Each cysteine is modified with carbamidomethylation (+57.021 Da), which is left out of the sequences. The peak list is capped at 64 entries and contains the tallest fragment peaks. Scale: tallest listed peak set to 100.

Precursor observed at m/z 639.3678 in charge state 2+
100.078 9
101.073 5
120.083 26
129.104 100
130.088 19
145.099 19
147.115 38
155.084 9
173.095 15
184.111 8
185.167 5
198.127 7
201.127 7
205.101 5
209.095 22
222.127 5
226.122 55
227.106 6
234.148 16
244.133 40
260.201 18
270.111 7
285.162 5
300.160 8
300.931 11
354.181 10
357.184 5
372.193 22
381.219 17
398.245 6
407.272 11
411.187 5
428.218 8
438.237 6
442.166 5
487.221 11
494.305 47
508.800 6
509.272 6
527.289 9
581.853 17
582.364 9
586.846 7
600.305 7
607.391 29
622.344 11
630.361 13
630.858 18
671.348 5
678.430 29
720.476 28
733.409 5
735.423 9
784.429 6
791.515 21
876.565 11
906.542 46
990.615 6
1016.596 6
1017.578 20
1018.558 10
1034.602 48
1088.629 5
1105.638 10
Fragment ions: 147.115 -> y1 +K, 234.148 -> y2 +S, 381.219 -> y3 +F, 494.305 -> y4 +L, 607.391 -> y5 +I, 720.476 -> y6 +L, 876.565 -> y8 +GV, 990.615 -> y9 +N, 1105.638 -> y10 +D, 173.095 -> b2 +AT, 671.348 -> b7, 784.429 -> b8 +I, 129.104 -> y1-H2O, 130.088 -> y1-NH3, 155.084 -> b2-H2O, 270.111 -> b3-H2O, 442.166 -> b5-NH3, 145.099 -> a2, 630.361 -> precursor-H2O++, 630.858 -> precursor-NH3++, 120.083 -> F immonium
Shortlist:
#1 ATDNGVLILFSK: 0.99
PTMs: none; Precursor mass error: +14.3 ppm; Explained intensity: 44%; Taxon: Brochothrix thermosphacta; Residues whose order the peaks leave open: A1-T2, G5-V6

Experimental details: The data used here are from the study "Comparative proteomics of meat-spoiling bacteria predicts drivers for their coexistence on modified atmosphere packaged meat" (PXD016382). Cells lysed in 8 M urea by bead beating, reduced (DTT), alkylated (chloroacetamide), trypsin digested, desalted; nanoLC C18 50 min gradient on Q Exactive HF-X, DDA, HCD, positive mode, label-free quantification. Conditions of this sample: material: bacterial cells; medium: meat simulation medium; time: exponential growth phase. enzyme=trypsin. These are HCD spectra acquired on Q Exactive HF-X.